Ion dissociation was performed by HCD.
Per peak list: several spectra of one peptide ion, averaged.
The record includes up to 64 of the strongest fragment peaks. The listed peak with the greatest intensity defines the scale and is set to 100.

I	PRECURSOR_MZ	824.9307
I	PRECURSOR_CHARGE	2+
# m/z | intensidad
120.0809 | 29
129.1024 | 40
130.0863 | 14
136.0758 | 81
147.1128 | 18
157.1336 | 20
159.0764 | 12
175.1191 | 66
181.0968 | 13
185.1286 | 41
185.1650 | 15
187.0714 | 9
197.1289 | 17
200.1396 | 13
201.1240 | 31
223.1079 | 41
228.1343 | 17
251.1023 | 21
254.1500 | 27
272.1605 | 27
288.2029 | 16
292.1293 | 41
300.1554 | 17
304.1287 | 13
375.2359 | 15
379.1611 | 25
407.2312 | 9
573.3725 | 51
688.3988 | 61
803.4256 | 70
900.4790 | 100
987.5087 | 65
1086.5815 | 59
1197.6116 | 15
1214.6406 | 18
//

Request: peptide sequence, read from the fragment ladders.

With a charge of 2+, the precursor at m/z 824.9307 amounts to 1647.847 Da as a neutral molecule.

y ions: C-terminus first, starting mass water plus a proton (19.018):
y1 175.1191: +156.1013 = R
y2 288.2029: +113.0838 = L/I
y3 375.2359: +87.0330 = S
y5 573.3725: +198.1366 = maybe V + V
y6 688.3988: +115.0263 = D
y7 803.4256: +115.0268 = maybe D
y8 900.4790: +97.0534 = P
y9 987.5087: +87.0297 = S
y10 1086.5815: +99.0728 = V
y11 1214.6406: +128.0591 = Q
Mass difference, last y ion to MH+: 434.21 = a gap, left open

b series from the N-terminal end, starting value H+ (1.007):
b2 185.1286: +184.1213 = a gap (could be A + L/I, in either order)
b3 272.1605: +87.0319 = S

Given the precursor mass, the b ion at 272.1605 and the y ion at 1214.6406 break bonds that are 163.06 apart: Y

From these steps alone: [184.1213 Da]SYQVSP[115.0268 Da]D[198.1366 Da]SLR. Mass does not tell L from I, so L stands for either.

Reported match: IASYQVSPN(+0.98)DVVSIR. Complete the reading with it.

184.1213 Da is IA, whose residues add up to 184.121.
115.0268 Da is N(+0.98), whose residues add up to 115.027.
198.1366 Da is VV, whose residues add up to 198.137.
Its calculated mass is 1647.847 Da, and the precursor gives 1647.847.

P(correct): 0.99
Ions assigned: y8 900.48 | imm(Y) 136.08 | y7 803.43 | y1 175.12 | y9 987.51 | y6 688.40 | y10 1086.58 | y5 573.37 | b2 185.13 | YQ internal 292.13 | SY-CO internal 223.11 | SI internal 201.12 | b3 272.16 | b3-H2O 254.15 | SYQ internal 379.16 | SY internal 251.10 | a2 157.13 | y11 1214.64 | QV internal 228.13 | y2 288.20 | y11-NH3 1197.61 | y3 375.24 | QV-CO internal 200.14 | AS internal 159.08